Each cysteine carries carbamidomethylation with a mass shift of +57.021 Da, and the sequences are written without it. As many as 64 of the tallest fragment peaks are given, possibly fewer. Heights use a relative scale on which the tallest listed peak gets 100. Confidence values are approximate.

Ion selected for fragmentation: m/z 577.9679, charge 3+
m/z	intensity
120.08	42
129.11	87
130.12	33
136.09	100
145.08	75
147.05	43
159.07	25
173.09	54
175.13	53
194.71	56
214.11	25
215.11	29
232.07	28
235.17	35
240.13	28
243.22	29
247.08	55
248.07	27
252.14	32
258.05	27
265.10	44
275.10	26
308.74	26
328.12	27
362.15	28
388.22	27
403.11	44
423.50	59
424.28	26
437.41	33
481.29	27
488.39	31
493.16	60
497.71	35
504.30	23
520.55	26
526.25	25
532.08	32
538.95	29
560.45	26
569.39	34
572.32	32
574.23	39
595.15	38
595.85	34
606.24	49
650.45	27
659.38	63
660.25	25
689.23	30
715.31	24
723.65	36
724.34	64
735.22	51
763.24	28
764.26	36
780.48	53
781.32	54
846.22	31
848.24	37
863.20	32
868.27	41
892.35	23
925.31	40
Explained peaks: y1 175.13, y3 388.22, y5^2+ 308.74, y8^2+ 481.29, y9^2+ 538.95, y10^2+ 595.15, y11^2+ 659.38, y12^2+ 724.34, y13^2+ 780.48, b2 173.09, y11-18^2+ 650.45, b5-17 526.25, a2 145.08, a3 258.05, precursor-18^3+ 572.32
Peptide call: TAIEKLDDTELN(deam)GRR
Conf.: 0.99
Other candidates: none close
Modified residues: deamidation on N12; Chemical formula: C71H122N22O28; Share of listed intensity explained: 25%; Backbone bonds with an ion: 9 of 14; From protein: Serine-arginine protein 55 (B52, P26686); Residues: 171-185; Observed mass: 1730.882 Da

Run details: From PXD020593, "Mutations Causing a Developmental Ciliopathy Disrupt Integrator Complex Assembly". The study covers Drosophila melanogaster and Homo sapiens. Nuclear extracts, anti-FLAG agarose immunoprecipitation, S-Trap digestion with trypsin; nanoLC-MS/MS on C18 PepMap column, Orbitrap Fusion, positive mode top-speed DDA with ion-trap CID MS/MS, label free. Sample details: strain: S2. Protein digestion was performed with trypsin. Note that the instrument was Orbitrap Fusion. Fragments were measured at unit resolution, so match them within 0.5 m/z.